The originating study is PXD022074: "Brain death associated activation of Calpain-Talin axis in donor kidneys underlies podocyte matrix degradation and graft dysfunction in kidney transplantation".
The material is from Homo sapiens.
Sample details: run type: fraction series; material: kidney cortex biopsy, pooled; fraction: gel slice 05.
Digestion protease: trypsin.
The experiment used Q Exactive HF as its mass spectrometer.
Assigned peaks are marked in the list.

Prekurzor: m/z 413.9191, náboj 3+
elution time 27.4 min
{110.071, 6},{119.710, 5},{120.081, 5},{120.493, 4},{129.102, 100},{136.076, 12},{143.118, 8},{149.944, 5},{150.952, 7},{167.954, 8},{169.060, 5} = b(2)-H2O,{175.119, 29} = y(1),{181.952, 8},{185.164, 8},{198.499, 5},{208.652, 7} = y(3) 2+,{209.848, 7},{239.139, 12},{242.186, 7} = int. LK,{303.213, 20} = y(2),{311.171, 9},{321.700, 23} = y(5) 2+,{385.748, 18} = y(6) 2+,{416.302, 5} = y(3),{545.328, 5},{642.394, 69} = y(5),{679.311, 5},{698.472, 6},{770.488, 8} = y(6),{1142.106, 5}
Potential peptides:
1. EGAVLKPELKR (confident, 99%)
PTMs: none | Molecular formula: C55H98N16O16 | Calculated monoisotopic mass: 1238.7347 Da | Explained intensity: 45% | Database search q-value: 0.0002 | Protein: Proteasome adapter and scaffold protein ECM29 (ECPAS, Q5VYK3) | Protein's organism: Homo sapiens | Observed mass: 1238.735 Da | Residues the ladder does not order: E1-L5, P7-E8